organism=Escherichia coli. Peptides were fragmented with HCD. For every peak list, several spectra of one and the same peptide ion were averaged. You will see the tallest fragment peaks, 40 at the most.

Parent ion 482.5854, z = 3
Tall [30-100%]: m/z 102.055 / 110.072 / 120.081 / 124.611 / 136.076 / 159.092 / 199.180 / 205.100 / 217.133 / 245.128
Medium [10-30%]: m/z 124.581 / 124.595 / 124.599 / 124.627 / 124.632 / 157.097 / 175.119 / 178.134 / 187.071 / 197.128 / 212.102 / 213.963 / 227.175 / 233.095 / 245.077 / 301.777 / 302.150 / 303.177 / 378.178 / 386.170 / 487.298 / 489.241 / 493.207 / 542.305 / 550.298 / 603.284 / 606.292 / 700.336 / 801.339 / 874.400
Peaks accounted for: 102.055: imm(E); 175.119: y1; 199.180: a2; 227.175: b2; 303.177: y2; 386.170: internal SSPN; 489.241: y4; 603.284: y5; 700.336: y6; 874.400: y8
Matches:
* LITMISSPNGEQR: 0.99
Mods: none
Formula: C60H104N18O21S
Calculated mass: 1444.7344 Da
Intensity explained: 23%
Bonds covered: 7 of 12
Protein match: Penicillin-binding protein 1B (mrcB, P02919)
Residues: 201-213